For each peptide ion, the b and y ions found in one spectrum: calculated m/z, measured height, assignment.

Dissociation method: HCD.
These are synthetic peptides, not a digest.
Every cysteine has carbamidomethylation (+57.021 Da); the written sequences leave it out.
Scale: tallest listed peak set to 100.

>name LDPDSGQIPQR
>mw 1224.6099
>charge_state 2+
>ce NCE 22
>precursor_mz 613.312
m/z  intensidad [%]  asignación
175.119  0.6  y1
229.118  3.7  b2
303.178  0.2  y2
400.230  11.2  y3
441.198  0.4  b4
499.257  100.0  y9^2
513.314  1.6  y4
528.230  0.8  b5
556.770  4.3  y10^2
585.251  0.4  b6
641.373  0.6  y5
698.394  2.4  y6
713.310  1.8  b7
785.426  2.6  y7
826.394  5.8  b8
900.453  1.3  y8
997.506  6.4  y9
1051.505  0.3  b10
1112.533  0.4  y10
END

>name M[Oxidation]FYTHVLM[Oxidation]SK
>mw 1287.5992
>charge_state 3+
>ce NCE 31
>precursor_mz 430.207
m/z  intensidad [%]  asignación
147.113  43.7  y1
234.145  64.0  y2
295.111  5.1  b2
365.699  79.9  y6^2
381.180  37.9  y3
416.223  84.5  y7^2
494.264  100.0  y4
497.755  41.3  y8^2
559.222  5.5  b4
571.289  12.3  y9^2
593.333  79.0  y5
730.392  19.9  y6
831.439  5.6  y7
END

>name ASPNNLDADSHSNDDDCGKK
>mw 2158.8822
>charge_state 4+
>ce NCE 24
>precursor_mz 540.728
m/z  intensidad [%]  asignación
159.076  17.9  b2
246.634  2.7  y4^2
304.147  3.2  y5^2
332.229  0.8  y3
361.661  1.8  y6^2
421.507  8.6  y11^3
483.528  4.9  y13^3
484.215  4.2  b5
492.260  1.7  y4
519.711  2.8  y9^2
521.871  2.0  y14^3
559.565  2.0  y15^3
588.241  1.7  y10^2
597.580  1.2  y16^3
607.287  1.2  y5
631.757  5.7  y11^2
635.594  2.3  y17^3
662.282  10.7  b13^2
667.945  100.0  y18^3
689.270  3.5  y12^2
724.789  4.5  y13^2
782.302  9.7  y14^2
838.844  1.6  y15^2
895.866  2.7  y16^2
952.887  2.0  y17^2
END

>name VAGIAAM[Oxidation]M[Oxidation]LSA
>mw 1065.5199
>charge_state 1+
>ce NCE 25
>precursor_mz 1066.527
m/z  intensidad [%]  asignación
228.134  1.7  b3
341.218  2.7  b4
412.255  5.0  b5
437.206  11.9  y4
483.293  11.0  b6
584.242  50.4  y5
630.328  37.9  b7
655.279  37.9  y6
726.316  37.3  y7
777.363  67.1  b8
839.400  7.2  y8
890.447  100.0  b9
896.422  45.3  y9
967.459  7.9  y10
977.479  48.8  b10
END

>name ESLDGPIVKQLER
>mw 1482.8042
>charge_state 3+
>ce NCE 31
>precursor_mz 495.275
m/z  intensidad [%]  asignación
175.119  7.5  y1
217.082  3.4  b2
304.162  4.0  y2
337.203  5.8  y5^2
386.737  4.6  y6^2
417.246  6.4  y3
443.279  2.5  y7^2
491.806  21.9  y8^2
520.317  98.9  y9^2
545.304  16.9  y4
577.830  100.0  y10^2
634.372  20.3  y11^2
673.399  28.6  y5
677.888  7.0  y12^2
772.468  24.5  y6
885.552  4.8  y7
982.604  2.0  y8
1154.653  0.6  y10
END